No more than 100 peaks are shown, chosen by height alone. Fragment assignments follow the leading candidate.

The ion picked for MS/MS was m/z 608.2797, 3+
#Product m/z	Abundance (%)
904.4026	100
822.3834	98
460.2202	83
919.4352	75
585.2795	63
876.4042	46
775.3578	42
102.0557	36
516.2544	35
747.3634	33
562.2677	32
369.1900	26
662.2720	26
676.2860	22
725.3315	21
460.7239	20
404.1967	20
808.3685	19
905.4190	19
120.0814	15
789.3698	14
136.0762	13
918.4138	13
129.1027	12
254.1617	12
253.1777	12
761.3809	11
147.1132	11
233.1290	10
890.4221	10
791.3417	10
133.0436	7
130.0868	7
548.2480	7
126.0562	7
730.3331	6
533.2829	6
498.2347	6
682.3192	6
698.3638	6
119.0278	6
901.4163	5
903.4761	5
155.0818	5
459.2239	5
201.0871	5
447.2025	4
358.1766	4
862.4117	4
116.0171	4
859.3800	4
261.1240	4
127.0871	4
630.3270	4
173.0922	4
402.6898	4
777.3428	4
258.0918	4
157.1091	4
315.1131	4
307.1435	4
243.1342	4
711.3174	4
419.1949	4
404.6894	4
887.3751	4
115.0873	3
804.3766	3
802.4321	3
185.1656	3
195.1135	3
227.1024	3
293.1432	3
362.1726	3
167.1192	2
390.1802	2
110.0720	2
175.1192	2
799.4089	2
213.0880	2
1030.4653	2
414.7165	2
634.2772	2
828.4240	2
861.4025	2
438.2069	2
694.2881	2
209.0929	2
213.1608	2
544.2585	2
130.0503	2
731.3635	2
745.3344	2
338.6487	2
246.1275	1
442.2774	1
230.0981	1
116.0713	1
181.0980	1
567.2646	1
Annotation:
imm E	102.0557
imm C(cam)	133.0436
y1-H2O	157.1091
y1	175.1192
a2	233.1290
y3 2+	246.1275
b2	261.1240
b3	358.1766
y7 2+	460.2202
y7 2+ iso1	460.7239
b6-CH4SO	682.3192
y7-H2O	901.4163
y7	919.4352
Likeliest peptide: M(+15.99)LPDC(+57.02)LSAEGELRC(+57.02)R
Confidence: leaning, 80%
Other possibilities: none found

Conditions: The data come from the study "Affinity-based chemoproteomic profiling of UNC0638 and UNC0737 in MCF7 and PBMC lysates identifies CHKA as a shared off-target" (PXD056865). organism=Homo sapiens. Enzyme used for proteolysis: trypsin. The peptides were measured on Q Exactive. The peak lists were processed by MaxQuant, which moves fragments of known charge to their 1+ m/z.